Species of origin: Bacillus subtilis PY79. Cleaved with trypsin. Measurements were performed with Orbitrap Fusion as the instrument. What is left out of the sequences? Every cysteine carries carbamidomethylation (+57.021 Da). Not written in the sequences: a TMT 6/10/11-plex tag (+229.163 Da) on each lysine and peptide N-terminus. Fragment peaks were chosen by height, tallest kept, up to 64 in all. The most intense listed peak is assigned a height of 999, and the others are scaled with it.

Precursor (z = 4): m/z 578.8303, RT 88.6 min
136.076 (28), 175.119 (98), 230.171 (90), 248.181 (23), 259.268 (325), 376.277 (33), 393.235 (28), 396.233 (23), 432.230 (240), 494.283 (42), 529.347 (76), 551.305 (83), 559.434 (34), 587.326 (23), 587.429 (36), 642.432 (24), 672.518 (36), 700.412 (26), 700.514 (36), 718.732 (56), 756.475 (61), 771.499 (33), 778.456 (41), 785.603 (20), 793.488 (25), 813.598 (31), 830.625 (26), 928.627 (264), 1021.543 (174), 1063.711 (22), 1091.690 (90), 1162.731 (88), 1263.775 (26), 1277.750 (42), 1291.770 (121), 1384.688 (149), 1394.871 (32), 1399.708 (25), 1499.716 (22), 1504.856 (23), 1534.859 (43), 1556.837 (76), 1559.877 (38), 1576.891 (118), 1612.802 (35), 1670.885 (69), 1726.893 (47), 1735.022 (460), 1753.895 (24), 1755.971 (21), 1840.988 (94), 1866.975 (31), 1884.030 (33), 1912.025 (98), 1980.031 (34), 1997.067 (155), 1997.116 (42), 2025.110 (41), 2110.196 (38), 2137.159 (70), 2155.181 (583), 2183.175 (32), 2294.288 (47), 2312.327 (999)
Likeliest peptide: KLLDYAEAGDNIGALLR with a sodium ion in place of a proton (+21.982 Da); the site is not settled (confidence 0.90)
Source protein: Elongation factor Tu (tuf, P33166)
Protein positions: 266-282
Protein's organism: Bacillus subtilis
Measured neutral mass: 2311.292 Da
Annotated peaks: 175.12 = y1 | 529.35 = y5 | 642.43 = y6 | 756.48 = y7 | 1021.54 = y10 | 1384.69 = y13 | 1499.72 = y14 | 1612.80 = y15 | 587.43 = b1 | 700.51 = b2 | 813.60 = b3 | 928.63 = b4 | 1091.69 = b5 | 1162.73 = b6 | 1291.77 = b7 | 1556.84 = b10 | 1670.89 = b11 | 1840.99 = b13 | 1912.03 = b14 | 2025.11 = b15 | 559.43 = a1 | 672.52 = a2 | 785.60 = a3 | 1263.78 = a7 | 1884.03 = a14 | 1997.12 = a15 | 136.08 = immonium Y | 230.17 = cleaved tag